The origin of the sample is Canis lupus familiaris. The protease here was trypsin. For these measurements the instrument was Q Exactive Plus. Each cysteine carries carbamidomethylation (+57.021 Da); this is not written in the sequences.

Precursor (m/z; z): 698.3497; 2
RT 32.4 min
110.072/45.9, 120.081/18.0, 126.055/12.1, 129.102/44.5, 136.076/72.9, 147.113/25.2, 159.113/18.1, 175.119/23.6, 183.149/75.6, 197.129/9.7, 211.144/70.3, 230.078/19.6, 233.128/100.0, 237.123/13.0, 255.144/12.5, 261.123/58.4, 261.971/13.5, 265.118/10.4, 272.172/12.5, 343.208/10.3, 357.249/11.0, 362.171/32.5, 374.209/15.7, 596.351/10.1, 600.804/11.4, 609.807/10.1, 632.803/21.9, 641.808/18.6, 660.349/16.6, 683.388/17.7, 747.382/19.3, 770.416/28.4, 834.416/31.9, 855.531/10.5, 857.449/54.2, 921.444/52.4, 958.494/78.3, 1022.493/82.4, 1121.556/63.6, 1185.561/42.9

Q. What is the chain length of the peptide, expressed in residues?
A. The peptide has 13 residues.

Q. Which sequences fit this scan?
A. LPYTSSSGLM[Oxidation]APR
Chance of being right: 99%

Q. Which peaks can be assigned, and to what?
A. imm(Y) (136.076), y1 (175.119), a2 (183.149), b2 (211.144), int PY-CO (233.128), int YT-CO (237.123), y2-NH3 (255.144), int PY (261.123), int YT (265.118), y2 (272.172), y3 (343.208), int PYT (362.171), b3 (374.209), y6-CH4SO (596.351), y12-CH4SO++ (609.807), y12-H2O++ (632.803), y12++ (641.808), y6 (660.349), y7-CH4SO (683.388), y7 (747.382), y8-CH4SO (770.416), y8 (834.416), y9-CH4SO (857.449), y9 (921.444), y10-CH4SO (958.494), y10 (1022.493), y11-CH4SO (1121.556), y11 (1185.561)

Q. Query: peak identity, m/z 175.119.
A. The ion at m/z 175.119 is y1, corresponding to the last residue (R), charge 1+.

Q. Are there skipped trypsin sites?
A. No.